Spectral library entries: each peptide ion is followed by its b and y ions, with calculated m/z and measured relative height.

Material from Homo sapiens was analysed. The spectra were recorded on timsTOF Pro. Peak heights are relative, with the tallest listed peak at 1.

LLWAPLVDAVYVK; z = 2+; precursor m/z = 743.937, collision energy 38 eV
227.175 / 0.939 (b2)
246.181 / 0.244 (y2)
409.245 / 0.826 (y3)
413.255 / 1.000 (b3)
484.292 / 0.939 (b4)
508.313 / 0.539 (y4)
579.350 / 0.296 (y5)
581.345 / 0.174 (b5)
694.377 / 0.400 (y6)
694.429 / 0.469 (b6)
793.445 / 0.461 (y7)
906.529 / 0.687 (y8)
908.524 / 0.096 (b8)
1003.582 / 0.478 (y9)
1074.619 / 0.400 (y10)
1260.699 / 0.087 (y11)

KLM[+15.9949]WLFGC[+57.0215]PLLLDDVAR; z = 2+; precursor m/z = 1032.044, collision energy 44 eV
345.224 / 0.942 (y3)
389.222 / 0.826 (b3)
460.251 / 0.628 (y4)
575.278 / 0.791 (y5)
575.301 / 1.000 (b4)
688.362 / 0.860 (y6)
688.385 / 0.523 (b5)
801.446 / 0.616 (y7)
835.453 / 0.791 (b6)
892.475 / 0.395 (b7)
1011.583 / 0.570 (y9)
1052.506 / 0.291 (b8)
1171.614 / 0.628 (y10)
1228.635 / 0.140 (y11)
1375.704 / 0.465 (y12)
1375.726 / 0.279 (b11)
1488.788 / 0.128 (y13)
1488.811 / 0.302 (b12)

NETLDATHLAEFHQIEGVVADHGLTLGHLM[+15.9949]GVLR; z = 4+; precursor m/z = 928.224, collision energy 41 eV
244.093 / 0.717 (b2)
345.140 / 0.358 (b3)
421.239 / 0.433 (y7^2)
444.293 / 0.467 (y4)
458.225 / 0.558 (b4)
498.243 / 0.542 (b9^2)
573.251 / 0.333 (b5)
591.328 / 0.600 (y5)
598.283 / 0.475 (b11^2)
641.869 / 0.567 (y12^2)
644.289 / 0.467 (b6)
704.412 / 0.100 (y6)
710.398 / 0.767 (y13^2)
740.347 / 1.000 (b13^2)
745.336 / 0.750 (b7)
767.912 / 0.692 (y14^2)
803.430 / 0.375 (y15^2)
804.376 / 0.567 (b14^2)
841.471 / 0.433 (y7)
852.964 / 0.600 (y16^2)
860.918 / 0.475 (b15^2)
882.395 / 0.492 (b8)
898.493 / 0.633 (y8)
925.439 / 0.467 (b16^2)
931.009 / 0.442 (y18^2)
995.479 / 0.417 (b9)
995.531 / 0.450 (y19^2)
1052.073 / 0.192 (y20^2)
1066.516 / 0.342 (b10)
1088.537 / 0.275 (b20^2)
1112.625 / 0.083 (y10)
1116.102 / 0.633 (y21^2)
1146.051 / 0.350 (b21^2)
1195.559 / 0.083 (b11)
1342.627 / 0.258 (b12)
1414.747 / 0.633 (y26^2)

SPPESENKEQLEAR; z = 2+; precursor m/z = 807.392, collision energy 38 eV
488.283 / 0.791 (y4)
498.219 / 0.709 (b5)
616.341 / 1.000 (y5)
627.262 / 0.128 (b6)
741.305 / 0.140 (b7)
745.384 / 0.116 (y6)
873.479 / 0.128 (y7)
1429.692 / 0.116 (y12)

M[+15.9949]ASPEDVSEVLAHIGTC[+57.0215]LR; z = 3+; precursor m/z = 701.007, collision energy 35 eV
219.080 / 0.693 (b2)
306.112 / 0.307 (b3)
448.234 / 0.533 (y3)
464.245 / 0.810 (y8^2)
520.787 / 0.745 (y9^2)
549.281 / 0.336 (y4)
606.303 / 0.628 (y5)
634.843 / 0.387 (y11^2)
678.359 / 0.380 (y12^2)
719.387 / 0.621 (y6)
785.406 / 0.263 (y14^2)
849.928 / 0.453 (y15^2)
856.446 / 0.307 (y7)
898.454 / 0.255 (y16^2)
927.483 / 0.503 (y8)
941.970 / 1.000 (y17^2)
977.489 / 0.328 (y18^2)
1040.567 / 0.453 (y9)
1139.635 / 0.328 (y10)
1355.710 / 0.182 (y12)